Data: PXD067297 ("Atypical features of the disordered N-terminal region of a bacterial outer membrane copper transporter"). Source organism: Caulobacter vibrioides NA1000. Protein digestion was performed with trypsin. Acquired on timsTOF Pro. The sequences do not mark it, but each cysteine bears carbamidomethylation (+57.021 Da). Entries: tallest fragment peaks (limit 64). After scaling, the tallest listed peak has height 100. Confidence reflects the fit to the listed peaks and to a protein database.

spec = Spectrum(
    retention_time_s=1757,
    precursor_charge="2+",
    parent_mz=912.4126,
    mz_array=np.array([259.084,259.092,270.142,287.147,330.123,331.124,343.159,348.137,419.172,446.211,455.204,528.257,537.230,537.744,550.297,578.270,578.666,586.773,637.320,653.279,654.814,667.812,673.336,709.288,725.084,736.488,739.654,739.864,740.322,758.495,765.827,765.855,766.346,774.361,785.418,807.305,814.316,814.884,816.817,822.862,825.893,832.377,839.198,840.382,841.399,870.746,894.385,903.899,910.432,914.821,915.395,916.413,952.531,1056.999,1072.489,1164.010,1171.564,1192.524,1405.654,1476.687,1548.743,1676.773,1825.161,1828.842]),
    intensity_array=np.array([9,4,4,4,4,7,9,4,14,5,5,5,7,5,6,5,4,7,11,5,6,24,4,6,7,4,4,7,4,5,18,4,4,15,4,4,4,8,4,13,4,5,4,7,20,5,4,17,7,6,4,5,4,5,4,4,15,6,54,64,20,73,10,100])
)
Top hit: RGDGHADLSYVYAAAEE, 99%
Mods: none
Chemical formula: C78H114N22O29
Calculated mass: 1822.8122 Da
Error: -0.9 ppm
Matched intensity: 46%
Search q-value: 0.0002
Neutral mass: 1822.811 Da
Termini: one end was not made by the enzyme
Order taken from the database: R1-D7, L8-S9
Assigned peaks:
- y3, 348.137
- y4, 419.172
- y6, 653.279
- y8, 915.395
- b7, 709.288
- b9^2+, 455.204
- b10, 1072.489
- b11, 1171.564
- b12^2+, 667.812
- b13, 1405.654
- b14, 1476.687
- b15^2+, 774.361
- b16, 1676.773
- y2-H2O, 259.092
- y3-H2O, 330.123
- b9-H2O^2+, 446.211
- b15-NH3^2+, 765.855
- p-NH3^2+, 903.899
- int. AAAE, 343.159